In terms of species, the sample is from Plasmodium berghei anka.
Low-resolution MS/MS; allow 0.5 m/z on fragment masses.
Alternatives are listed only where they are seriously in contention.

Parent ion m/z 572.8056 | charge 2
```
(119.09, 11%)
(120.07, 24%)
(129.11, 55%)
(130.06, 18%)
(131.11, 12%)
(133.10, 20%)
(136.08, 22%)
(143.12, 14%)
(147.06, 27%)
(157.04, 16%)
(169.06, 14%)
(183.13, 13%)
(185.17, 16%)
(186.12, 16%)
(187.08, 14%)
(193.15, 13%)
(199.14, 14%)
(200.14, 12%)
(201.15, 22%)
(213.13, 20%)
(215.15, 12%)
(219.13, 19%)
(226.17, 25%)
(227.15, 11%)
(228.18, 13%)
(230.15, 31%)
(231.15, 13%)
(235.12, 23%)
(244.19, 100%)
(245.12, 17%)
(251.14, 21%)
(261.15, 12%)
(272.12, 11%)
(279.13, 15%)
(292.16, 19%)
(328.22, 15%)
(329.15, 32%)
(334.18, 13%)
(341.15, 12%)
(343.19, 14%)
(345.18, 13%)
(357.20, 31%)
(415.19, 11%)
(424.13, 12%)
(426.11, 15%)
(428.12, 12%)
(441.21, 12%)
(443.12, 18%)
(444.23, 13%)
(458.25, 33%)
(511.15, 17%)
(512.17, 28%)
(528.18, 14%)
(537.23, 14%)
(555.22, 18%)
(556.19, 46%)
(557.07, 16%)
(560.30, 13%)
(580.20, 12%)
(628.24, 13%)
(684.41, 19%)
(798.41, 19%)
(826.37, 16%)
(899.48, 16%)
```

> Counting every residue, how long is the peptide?
It contains 10 residues.

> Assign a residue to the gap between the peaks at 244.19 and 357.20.
The gap comes to 113.01. The residue that fits is leucine or isoleucine (L/I), residue mass 113.08.

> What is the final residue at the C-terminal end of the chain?
Residue: lysine (K).

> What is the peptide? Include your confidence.
  EGC[+57.0215]NIITLPK (99%)

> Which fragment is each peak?
244.19 is y2; 129.11 is y1-H2O; 556.19 is b5-H2O; 458.25 is y4; 329.15 is b3-H2O; 357.20 is y3; 147.06 is y1; 798.41 is y7; 684.41 is y6; 443.12 is b4-H2O; 557.07 is b5-H2O isotope; 169.06 is b2-H2O; 441.21 is y4-NH3

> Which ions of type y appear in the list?
y1, y2, y3, y4, y6 and y7.

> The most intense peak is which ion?
Peak m/z 244.19 -> y2: the last 2 residues (PK), charge 1+.